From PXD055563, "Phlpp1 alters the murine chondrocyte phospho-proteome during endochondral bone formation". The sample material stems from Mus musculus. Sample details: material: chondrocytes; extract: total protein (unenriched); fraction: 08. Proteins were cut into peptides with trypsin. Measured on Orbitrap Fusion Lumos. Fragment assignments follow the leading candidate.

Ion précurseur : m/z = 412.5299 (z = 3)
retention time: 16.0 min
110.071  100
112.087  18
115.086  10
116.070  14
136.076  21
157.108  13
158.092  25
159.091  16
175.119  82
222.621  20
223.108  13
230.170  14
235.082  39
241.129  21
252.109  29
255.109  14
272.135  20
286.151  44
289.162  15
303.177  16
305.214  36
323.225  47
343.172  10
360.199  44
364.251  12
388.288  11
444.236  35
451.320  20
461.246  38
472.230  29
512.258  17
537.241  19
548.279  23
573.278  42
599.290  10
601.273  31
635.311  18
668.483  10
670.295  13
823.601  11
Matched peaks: 112.09 (immonium R-NH3) | 157.11 (y1-H2O) | 158.09 (y1-NH3) | 159.09 (immonium W) | 175.12 (y1) | 272.14 (y2-NH3) | 286.15 (b2) | 289.16 (y2) | 343.17 (y3-NH3) | 360.20 (y3) | 444.24 (a3) | 461.25 (y4) | 472.23 (b3) | 548.28 (y5) | 573.28 (a4) | 601.27 (b4) | 635.31 (y6) | 670.30 (b5-H2O)
First choice: REWESSTANR
Conf.: almost certain, 99%
Error: -1.0 ppm
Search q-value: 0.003
Protein match: RNA exonuclease 4 (Rexo4, Q6PAQ4)
Observed mass: 1234.568 Da